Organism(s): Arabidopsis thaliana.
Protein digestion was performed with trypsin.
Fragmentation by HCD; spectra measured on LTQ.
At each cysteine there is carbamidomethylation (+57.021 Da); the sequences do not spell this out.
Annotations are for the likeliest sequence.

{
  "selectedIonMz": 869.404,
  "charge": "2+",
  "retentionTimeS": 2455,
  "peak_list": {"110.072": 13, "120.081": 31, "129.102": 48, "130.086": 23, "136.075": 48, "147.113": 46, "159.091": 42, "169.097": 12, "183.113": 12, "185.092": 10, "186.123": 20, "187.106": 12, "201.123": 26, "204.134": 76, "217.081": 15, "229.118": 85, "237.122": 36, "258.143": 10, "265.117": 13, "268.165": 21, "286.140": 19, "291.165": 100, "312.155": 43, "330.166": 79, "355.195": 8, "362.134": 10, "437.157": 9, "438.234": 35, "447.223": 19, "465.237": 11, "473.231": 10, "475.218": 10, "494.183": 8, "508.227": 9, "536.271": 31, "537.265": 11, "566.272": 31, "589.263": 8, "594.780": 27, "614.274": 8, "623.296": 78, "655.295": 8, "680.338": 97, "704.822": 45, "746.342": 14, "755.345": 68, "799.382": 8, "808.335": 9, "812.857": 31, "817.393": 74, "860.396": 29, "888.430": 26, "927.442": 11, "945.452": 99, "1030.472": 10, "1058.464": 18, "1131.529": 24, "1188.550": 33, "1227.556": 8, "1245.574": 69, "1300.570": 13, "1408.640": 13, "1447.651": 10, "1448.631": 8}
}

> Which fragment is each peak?
147.113 y1 +K, 204.134 y2 +G, 291.165 y3 +S, 438.234 y4 +F, 680.338 y8, 817.393 y9 +H, 888.430 y10 +A, 945.452 y11 +G, 473.231 y11++, 1131.529 y12 +W, 566.272 y12++, 1188.550 y13 +G, 594.780 y13++, 1245.574 y14 +G, 623.296 y14++, 1408.640 y15 +Y, 704.822 y15++, 755.345 y16++ +T, 812.857 y17++ +D, 229.118 b2 +ID, 330.166 b3 +T, 1058.464 b10, 1300.570 b14, 129.102 y1-H2O, 130.086 y1-NH3, 186.123 y2-H2O, 187.106 y2-NH3, 799.382 y9-H2O, 927.442 y11-H2O, 1227.556 y14-H2O, 746.342 y16-H2O++, 312.155 b3-H2O, 475.218 b4-H2O, 589.263 b6-H2O, 201.123 a2, 1030.472 a10, 860.396 prec-H2O++, 217.081 internal-DT, 237.122 internal-TY-CO, 265.117 internal-TY, 110.072 H immonium, 120.081 F immonium, 136.075 Y immonium, 159.091 W immonium

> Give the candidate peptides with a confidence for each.
IDTYGGWGAHGGGAFSGK [0.99]